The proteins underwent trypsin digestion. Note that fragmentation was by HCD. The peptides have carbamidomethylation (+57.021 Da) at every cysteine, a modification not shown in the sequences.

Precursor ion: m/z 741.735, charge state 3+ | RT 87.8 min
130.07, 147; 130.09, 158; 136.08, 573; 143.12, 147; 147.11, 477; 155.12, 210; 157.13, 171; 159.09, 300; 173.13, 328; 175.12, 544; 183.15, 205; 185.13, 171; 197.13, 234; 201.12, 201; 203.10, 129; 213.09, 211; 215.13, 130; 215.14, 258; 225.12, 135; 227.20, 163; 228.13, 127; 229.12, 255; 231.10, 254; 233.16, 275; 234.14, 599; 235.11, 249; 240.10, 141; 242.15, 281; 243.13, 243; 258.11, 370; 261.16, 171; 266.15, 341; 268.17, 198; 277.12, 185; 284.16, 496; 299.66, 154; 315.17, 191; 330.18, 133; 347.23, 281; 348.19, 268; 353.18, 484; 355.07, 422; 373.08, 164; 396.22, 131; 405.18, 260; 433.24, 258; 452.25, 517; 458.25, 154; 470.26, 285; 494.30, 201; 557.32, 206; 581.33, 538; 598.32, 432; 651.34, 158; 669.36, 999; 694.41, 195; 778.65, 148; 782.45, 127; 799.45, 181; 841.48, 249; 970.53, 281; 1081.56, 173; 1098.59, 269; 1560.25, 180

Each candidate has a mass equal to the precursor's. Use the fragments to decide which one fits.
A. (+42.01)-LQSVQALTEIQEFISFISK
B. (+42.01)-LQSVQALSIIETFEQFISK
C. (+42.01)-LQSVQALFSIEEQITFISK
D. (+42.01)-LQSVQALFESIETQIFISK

Option A. The number of matched b and y ions is 14 for A, 10 for B, 10 for C and 10 for D.

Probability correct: 99%
Fragment matches: y1 +K 147.11, y2 +S 234.14, y3 +I 347.23, y4 +F 494.30, y5 +S 581.33, y6 +I 694.41, y7 +F 841.48, y8 +E 970.53, y9 +Q 1098.59, b2 +(+42.01)-LQ 284.16, b4 +SV 470.26, b5 +Q 598.32, b6 +A 669.36, b7 +L 782.45, y1-NH3 130.09, y9-NH3 1081.56, b2-H2O 266.15, b3-H2O 353.18, b4-H2O 452.25, b6-H2O 651.34, internal-AL-CO 157.13, internal-IS-CO 173.13, internal-AL 185.13, internal-LT-H2O 197.13, internal-IS 201.12, internal-TE-CO 203.10, internal-TE-H2O 213.09, internal-LT 215.14, internal-EI-H2O 225.12, internal-VQ 228.13, internal-TE 231.10, internal-FI-CO 233.16, internal-SF 235.11, internal-QE-H2O 240.10, internal-IQ 242.15, internal-EI 243.13, internal-QE 258.11, internal-FI 261.16, internal-EF 277.12, internal-QSV 315.17, internal-FIS-H2O 330.18, internal-FIS 348.19, internal-QEF 405.18